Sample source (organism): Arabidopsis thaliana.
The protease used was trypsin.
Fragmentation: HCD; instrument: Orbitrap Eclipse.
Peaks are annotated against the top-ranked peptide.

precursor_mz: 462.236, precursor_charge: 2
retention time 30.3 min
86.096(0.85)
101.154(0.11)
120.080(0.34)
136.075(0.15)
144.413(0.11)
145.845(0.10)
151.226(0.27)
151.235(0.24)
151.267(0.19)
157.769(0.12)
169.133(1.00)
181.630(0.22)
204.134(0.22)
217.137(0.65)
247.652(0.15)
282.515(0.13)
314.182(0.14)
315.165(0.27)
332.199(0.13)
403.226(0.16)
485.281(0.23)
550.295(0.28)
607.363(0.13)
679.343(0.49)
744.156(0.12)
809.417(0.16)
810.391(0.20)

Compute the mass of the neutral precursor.
Computed: 922.457 Da. Method: (m/z − 1.00728) × 2.

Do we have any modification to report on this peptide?
The answer is no.

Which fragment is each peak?
| m/z | ion |
|---|---|
| 86.096 | imm(L/I) |
| 217.137 | a2 |
| 679.343 | y6 |
| 120.080 | imm(F) |
| 550.295 | y5 |
| 315.165 | y3-NH3 |
| 204.134 | y2 |
| 810.391 | y7 |
| 403.226 | y4 |
| 314.182 | y3-H2O |
| 332.199 | y3 |

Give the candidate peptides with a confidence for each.
LMEFAQGK (very high)

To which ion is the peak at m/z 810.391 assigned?
At m/z 810.391 the ion is y7, which denotes the last 7 residues (MEFAQGK), charge 1+.

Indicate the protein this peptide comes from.
Histone deacetylase 5 (HDA5, Q8RX28), residues 315 to 322; the same sequence is also encoded elsewhere (other genes: 3).

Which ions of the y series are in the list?
y2, y3, y4, y5, y6 and y7.

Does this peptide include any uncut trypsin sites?
No site was missed.